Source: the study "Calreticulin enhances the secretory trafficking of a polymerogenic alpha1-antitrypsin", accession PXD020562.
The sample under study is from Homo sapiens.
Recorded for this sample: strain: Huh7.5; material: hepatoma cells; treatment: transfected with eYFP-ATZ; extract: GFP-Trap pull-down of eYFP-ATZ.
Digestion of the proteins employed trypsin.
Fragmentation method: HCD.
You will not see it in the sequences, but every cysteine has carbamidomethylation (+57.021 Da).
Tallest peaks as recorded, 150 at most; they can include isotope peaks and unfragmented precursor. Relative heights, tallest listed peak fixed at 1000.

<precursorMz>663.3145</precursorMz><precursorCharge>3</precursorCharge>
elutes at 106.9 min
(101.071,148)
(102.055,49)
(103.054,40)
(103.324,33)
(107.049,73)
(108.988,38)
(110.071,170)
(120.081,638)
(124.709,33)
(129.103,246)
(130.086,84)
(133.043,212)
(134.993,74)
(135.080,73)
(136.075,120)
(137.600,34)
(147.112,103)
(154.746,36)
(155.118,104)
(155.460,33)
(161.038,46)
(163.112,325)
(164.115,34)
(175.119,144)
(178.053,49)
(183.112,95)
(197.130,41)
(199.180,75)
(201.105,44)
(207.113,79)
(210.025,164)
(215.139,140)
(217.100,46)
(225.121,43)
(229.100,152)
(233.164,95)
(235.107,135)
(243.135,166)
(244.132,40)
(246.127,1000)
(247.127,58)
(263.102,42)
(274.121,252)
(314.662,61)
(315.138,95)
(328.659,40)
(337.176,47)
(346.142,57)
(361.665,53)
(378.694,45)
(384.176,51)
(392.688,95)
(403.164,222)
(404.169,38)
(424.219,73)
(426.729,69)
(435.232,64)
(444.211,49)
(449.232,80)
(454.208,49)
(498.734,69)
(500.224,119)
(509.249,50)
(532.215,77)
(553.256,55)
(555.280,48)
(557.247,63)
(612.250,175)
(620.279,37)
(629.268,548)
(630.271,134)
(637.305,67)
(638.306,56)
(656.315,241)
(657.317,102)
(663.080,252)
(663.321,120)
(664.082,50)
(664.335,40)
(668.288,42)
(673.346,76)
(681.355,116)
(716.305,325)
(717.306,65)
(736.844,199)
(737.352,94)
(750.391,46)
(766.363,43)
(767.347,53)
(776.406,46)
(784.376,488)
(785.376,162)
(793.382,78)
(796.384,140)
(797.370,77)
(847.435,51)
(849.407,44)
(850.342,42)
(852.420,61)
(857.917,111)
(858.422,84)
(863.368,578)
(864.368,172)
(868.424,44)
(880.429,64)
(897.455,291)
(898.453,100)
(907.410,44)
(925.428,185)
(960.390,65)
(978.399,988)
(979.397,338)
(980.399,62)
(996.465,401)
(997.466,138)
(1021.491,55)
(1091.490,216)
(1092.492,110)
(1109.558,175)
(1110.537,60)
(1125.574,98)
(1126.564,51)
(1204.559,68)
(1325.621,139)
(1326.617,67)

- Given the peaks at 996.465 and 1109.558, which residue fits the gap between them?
  Gap of 113.093 observed, consistent with residue mass 113.084 for leucine or isoleucine (L/I).

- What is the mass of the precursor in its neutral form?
  (m/z − 1.00728) × 3 = 1986.922 Da.

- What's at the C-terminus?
  Lysine, K.

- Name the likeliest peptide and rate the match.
  CLELFSELAEDKENYK - firm, 99%

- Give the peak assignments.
  102.06 immonium E, 120.08 immonium F, 129.10 y1-H2O, 130.09 y1-NH3, 133.04 a1, 136.08 immonium Y, 147.11 y1, 246.13 a2, 274.12 b2, 403.16 b3, 404.17 b3 13C, 424.22 y3, 444.21 internal-AEDK, 454.21 y7-H2O++, 498.73 y8++, 553.26 y4, 555.28 y9++, 681.36 y5, 736.84 y12++, 737.35 y12++ 13C, 784.38 y13-H2O++, 793.38 y13++, 796.38 y6, 849.41 y14-NH3++, 857.92 y14++, 858.42 y14++ 13C, 907.41 y7-H2O, 925.43 y7, 996.47 y8, 997.47 y8 13C, 1109.56 y9, 1325.62 y11, 1326.62 y11 13C